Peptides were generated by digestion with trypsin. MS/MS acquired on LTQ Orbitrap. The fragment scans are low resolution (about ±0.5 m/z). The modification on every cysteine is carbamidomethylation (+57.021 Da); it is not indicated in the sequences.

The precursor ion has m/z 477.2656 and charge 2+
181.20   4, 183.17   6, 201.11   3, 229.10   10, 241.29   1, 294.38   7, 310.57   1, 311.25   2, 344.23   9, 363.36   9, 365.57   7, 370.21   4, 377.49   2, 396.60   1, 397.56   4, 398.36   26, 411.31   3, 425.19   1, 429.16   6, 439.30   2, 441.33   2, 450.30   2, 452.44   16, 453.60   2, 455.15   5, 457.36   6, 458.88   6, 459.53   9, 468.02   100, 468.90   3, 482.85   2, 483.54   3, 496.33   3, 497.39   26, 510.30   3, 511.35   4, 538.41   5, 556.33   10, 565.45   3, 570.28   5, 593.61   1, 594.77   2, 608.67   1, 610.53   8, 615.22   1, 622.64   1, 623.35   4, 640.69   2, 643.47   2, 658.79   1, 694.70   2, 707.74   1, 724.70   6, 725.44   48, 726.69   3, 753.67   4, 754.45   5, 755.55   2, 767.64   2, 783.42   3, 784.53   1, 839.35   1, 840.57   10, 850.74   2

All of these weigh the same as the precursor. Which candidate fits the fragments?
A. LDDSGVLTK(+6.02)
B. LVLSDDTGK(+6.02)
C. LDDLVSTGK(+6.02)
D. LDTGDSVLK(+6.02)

C, LDDLVSTGK(+6.02).

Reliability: confident
Assigned peaks: a2 at 201.11 | b2 at 229.10 | y3 at 311.25 | b3 at 344.23 | y7(2+) at 363.36 | y4 at 398.36 | b4-18 at 439.30 | b4 at 457.36 | precursor-18(2+) at 468.02 | y5 at 497.39 | b5-18 at 538.41 | b5 at 556.33 | y6 at 610.53 | y7 at 725.44 | b8-18 at 783.42 | b8-18 iso1 at 784.53 | y8 at 840.57